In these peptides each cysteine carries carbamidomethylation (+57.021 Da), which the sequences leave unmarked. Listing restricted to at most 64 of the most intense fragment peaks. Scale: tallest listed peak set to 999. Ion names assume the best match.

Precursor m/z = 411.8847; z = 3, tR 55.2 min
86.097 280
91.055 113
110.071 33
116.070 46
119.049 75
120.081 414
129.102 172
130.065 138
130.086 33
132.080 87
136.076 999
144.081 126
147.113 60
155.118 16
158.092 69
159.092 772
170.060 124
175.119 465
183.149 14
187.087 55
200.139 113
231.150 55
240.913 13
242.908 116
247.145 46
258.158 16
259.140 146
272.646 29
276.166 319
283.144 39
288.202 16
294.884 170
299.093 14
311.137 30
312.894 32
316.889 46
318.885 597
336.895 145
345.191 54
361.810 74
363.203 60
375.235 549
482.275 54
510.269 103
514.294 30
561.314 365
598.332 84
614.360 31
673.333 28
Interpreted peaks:
m/z 175.119: y(1)
m/z 276.166: y(2)
m/z 375.235: y(3)
m/z 561.314: y(4)
m/z 200.139: b(2)
m/z 363.203: b(3)
m/z 510.269: b(4)
m/z 673.333: b(5)
m/z 158.092: y(1)-17
m/z 258.158: y(2)-18
m/z 259.140: y(2)-17
m/z 272.646: y(4)-17^2
m/z 345.191: b(3)-18
m/z 482.275: a(4)
m/z 283.144: YF-28 internal
m/z 311.137: YF internal
m/z 120.081: imm. F
m/z 136.076: imm. Y
m/z 159.092: imm. W
Candidates, best first:
1. KAYFYWVTR	0.99
Calculated monoisotopic mass: 1232.6342 Da; Matched intensity: 62%; Cleavages seen: 7 of 8; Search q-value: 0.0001; Measured neutral mass: 1232.632 Da

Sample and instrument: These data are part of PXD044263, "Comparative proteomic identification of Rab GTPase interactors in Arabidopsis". Derived from Arabidopsis thaliana. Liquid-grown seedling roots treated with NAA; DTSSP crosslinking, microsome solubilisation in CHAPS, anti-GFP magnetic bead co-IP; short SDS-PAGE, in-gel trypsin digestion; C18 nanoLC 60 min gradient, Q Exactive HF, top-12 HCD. Recorded for this sample: strain: Col-0; material: roots; treatment: naphthyl acetic acid; dose: 5 µM; time: 3 days after treatment (17 days growth); medium: 0.3x Murashige and Skoog, 1% sucrose, liquid; extract: anti-GFP co-immunoprecipitation of crosslinked microsomes. Proteolysis was carried out with trypsin.